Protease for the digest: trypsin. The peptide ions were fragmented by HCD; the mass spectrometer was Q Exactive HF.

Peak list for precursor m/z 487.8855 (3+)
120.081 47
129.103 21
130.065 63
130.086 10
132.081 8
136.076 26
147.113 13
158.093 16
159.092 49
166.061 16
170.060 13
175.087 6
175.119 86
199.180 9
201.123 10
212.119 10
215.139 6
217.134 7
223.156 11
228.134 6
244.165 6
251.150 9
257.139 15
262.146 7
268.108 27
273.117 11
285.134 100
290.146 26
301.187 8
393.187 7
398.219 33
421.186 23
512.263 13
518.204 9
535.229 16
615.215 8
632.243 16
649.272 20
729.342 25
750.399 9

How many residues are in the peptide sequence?
The peptide is 11 residues long.

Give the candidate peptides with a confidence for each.
1) FHINWDNNMDR (prob. 99%)

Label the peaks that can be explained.
ion	m/z
b2	285.134
y1	175.119
imm. W	159.092
imm. F	120.081
b3	398.219
y2	290.146
y3	421.186
y5	649.272
y4	535.229
y5-NH3	632.243
y1-NH3	158.093
a2	257.139
b4	512.263
HI-CO internal	223.156
y2-NH3	273.117
HI internal	251.150
y4-NH3	518.204
IN internal	228.134

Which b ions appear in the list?
b2, b3 and b4.

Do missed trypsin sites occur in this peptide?
No missed cleavages.

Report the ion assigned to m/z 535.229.
The identity of the m/z 535.229 peak is y4: the last 4 residues (NMDR), charge 1+.